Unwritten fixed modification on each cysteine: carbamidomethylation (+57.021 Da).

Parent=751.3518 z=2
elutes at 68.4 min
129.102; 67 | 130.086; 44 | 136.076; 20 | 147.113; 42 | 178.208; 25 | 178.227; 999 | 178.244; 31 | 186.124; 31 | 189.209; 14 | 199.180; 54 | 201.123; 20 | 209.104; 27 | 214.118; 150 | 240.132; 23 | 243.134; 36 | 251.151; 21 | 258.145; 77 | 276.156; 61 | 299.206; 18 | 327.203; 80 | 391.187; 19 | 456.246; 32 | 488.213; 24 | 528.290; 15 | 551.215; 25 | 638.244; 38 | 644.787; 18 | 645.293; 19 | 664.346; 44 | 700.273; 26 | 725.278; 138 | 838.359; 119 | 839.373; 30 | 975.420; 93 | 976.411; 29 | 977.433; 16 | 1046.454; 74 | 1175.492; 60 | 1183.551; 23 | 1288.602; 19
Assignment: [Carbamyl]-GILEAHLSSCDEK
Reliability: fairly high
Modified residues: carbamylation on the N-terminus; Calculated mass: 1500.6879 Da; Intensity explained: 52%; Order not shown by the fragments: G1-I2
Peaks accounted for: y1 147.113, y2 276.156, y3 391.187, y4 551.215, y5 638.244, y6 725.278, y7 838.359, y8 975.420, y8++ 488.213, y9 1046.454, y10 1175.492, y11 1288.602, y11++ 644.787, b2 214.118, b3 327.203, b4 456.246, b6 664.346, y1-H2O 129.102, y1-NH3 130.086, y2-H2O 258.145, a2 186.124, a3 299.206, internal LS 201.123, internal AH 209.104, internal LE 243.134, internal HL 251.151, y11++ 13C 645.293

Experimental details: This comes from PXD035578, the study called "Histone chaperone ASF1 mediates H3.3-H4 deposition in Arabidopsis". The sample was prepared from Arabidopsis thaliana. The study asks whether the Arabidopsis histone chaperone ASF1 works with the HIRA (H3.3) or CAF-1 (H3.1) deposition pathway. Immunoprecipitation-mass spectrometry of tagged ASF1A and ASF1B from inflorescences identified interacting proteins, alongside genetic, chromatin and transcriptomic analyses of asf1 mutants. Proteolysis: trypsin. The experiment used HCD for fragmentation.